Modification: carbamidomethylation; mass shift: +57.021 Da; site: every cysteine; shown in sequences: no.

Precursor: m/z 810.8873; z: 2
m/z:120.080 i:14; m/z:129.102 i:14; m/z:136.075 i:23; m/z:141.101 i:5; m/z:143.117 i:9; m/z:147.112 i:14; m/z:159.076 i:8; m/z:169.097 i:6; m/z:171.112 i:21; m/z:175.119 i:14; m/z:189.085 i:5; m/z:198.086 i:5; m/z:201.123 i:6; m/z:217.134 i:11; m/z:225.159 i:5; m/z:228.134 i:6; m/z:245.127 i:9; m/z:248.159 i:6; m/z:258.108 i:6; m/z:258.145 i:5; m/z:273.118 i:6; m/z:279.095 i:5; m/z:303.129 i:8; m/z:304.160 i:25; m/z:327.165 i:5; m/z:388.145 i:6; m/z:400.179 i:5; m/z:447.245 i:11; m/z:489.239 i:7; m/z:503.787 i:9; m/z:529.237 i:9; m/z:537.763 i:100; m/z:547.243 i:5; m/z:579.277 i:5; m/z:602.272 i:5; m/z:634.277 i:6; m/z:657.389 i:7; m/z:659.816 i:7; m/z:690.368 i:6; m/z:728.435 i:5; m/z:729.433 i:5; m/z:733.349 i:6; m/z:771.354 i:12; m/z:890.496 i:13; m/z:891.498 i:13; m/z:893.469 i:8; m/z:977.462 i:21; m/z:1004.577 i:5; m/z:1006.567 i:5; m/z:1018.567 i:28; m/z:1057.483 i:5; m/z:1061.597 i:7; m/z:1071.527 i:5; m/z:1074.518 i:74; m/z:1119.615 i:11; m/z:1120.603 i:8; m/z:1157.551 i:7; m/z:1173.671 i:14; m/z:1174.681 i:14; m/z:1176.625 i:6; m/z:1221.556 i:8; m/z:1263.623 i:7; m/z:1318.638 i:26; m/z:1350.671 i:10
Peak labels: 175.119 [y1 +R], 304.160 [y2 +E], 634.277 [y5 +TND], 733.349 [y6 +V], 977.462 [y8 +PF], 489.239 [y8++], 1074.518 [y9 +P], 537.763 [y9++], 1318.638 [y11 +PF], 659.816 [y11++], 159.076 [b2 +AS], 303.129 [b4 +GS], 400.179 [b5 +P], 547.243 [b6 +F], 1057.483 [y9-NH3], 198.086 [b3-H2O], 529.237 [b6-H2O], 201.123 [int(VT)], 217.134 [int(PF-CO)], 245.127 [int(PF)], 120.080 [Imm-F]
Matches:
1) ASGSPFPPFVTNDER (99%)
Modifications: none
Molecular formula: C72H105N19O24
Calculated monoisotopic mass: 1619.7580 Da
Precursor error: +1.3 ppm
Matched intensity: 50%
Bonds covered: 9 of 14
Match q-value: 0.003
Neutral mass: 1619.760 Da
Order taken from the database: A1-S2, G3-S4, P8-F9, T11-D13

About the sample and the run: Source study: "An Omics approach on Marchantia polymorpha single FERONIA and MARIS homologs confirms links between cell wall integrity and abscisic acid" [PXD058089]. The analysed material came from Marchantia polymorpha. Experimental condition: run type: fraction series; material: thallus with rhizoids; pooled conditions: Tak-1, Tak-2, Mpfer-1, Mpmri-1; extract: strong cation exchange fractionation; fraction: SCX fraction 5. Digestion of the proteins employed trypsin. Data were collected with HCD fragmentation on Q Exactive Plus.